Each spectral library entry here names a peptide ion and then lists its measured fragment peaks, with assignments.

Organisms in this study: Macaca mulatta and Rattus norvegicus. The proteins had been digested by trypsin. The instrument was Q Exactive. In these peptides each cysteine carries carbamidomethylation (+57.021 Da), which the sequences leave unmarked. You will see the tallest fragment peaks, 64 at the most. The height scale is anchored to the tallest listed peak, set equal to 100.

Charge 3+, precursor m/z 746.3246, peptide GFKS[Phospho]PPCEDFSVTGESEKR
167.081 7
175.118 21 [y1]
177.102 15 [a2]
201.122 7 [int. VT]
217.081 7 [int. ES]
240.133 13
241.081 13
264.133 17
272.171 9
274.102 7 [int. GES]
275.207 10
303.213 22 [y2]
333.191 7 [b3]
339.201 7
344.187 9
378.694 7
384.201 8
402.212 22 [b4-98]
403.702 21 [y7^2+]
404.250 6
413.126 20
435.239 10
484.165 18
519.284 21 [y4]
551.200 43
555.233 7
556.343 11
583.232 10
599.211 12 [int. PPCED]
608.754 8
617.763 7 [b11-98^2+]
648.328 10 [y5]
649.175 48
654.308 13
668.230 8
672.312 8
687.364 35
705.349 58 [y6]
714.346 7
753.374 15
756.382 13
771.385 9
784.386 9
806.397 100 [y7]
815.298 8
820.859 14 [y14^2+]
854.371 6 [b16-98^2+]
860.882 8 [y15-17^2+]
869.368 41
869.889 37
903.896 12 [y16-98^2+]
904.400 15 [y16-98^2+ iso1]
905.467 30 [y8]
984.496 27
992.495 38 [y9]
1000.415 7 [b9-98]
1001.422 7 [b9-98 iso1]
1026.469 8
1044.483 13
1082.480 7
1139.568 15 [y10]
1254.587 15 [y11]
1272.597 9
1543.667 11 [y13]
Certainty: near certain

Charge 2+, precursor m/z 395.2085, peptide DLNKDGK
70.066 19
77.571 4
84.081 33 [K-17 immonium]
86.097 31 [L/I immonium]
87.056 4 [N immonium]
88.040 13 [a1]
116.071 4
129.102 30 [y1-18]
130.086 4 [y1-17]
136.061 3
147.113 14 [y1]
175.119 7
186.123 4 [y2-18]
187.106 5 [y2-17]
201.123 100 [a2]
204.134 34 [y2]
226.117 5
229.117 12 [b2]
243.144 5 [int. NK]
319.161 13 [y3]
346.201 13
350.180 18
355.209 4
358.170 6 [int. NKD]
377.106 35
447.255 7 [y4]
466.276 5
471.253 5 [b4]
544.274 4 [y5-17]
561.298 33 [y5]
586.281 7 [b5]
Certainty: near certain

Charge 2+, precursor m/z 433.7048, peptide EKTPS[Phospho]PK
66.523 3
70.066 3 [P immonium]
74.060 2 [T immonium]
84.045 6 [E-18 immonium]
84.081 21 [K-17 immonium]
102.055 8 [a1]
129.102 100 [y1-18]
139.087 2
147.113 7 [y1]
157.097 2
185.091 2
195.112 2
208.401 2
222.123 18
226.154 11 [y2-18]
240.134 62 [b2-18]
244.141 2
244.165 57 [y2]
247.143 2
258.144 10 [b2]
279.145 11
288.659 3
295.175 6
297.154 2
313.187 19 [y3-98]
323.171 15
335.192 5
341.181 50 [b3-18]
344.197 2
353.697 3
359.190 3 [b3]
366.704 24
375.710 50
384.181 6
384.715 3 [precursor-98^2+]
392.232 2
410.239 62 [y4-98]
411.162 7 [y3]
416.185 2
424.696 3 [precursor-18^2+]
493.274 9
507.253 12
508.211 14 [y4]
511.287 29 [y5-98]
525.265 2 [b5-98]
591.250 2 [y5-18]
609.266 13 [y5]
610.260 2
Certainty: near certain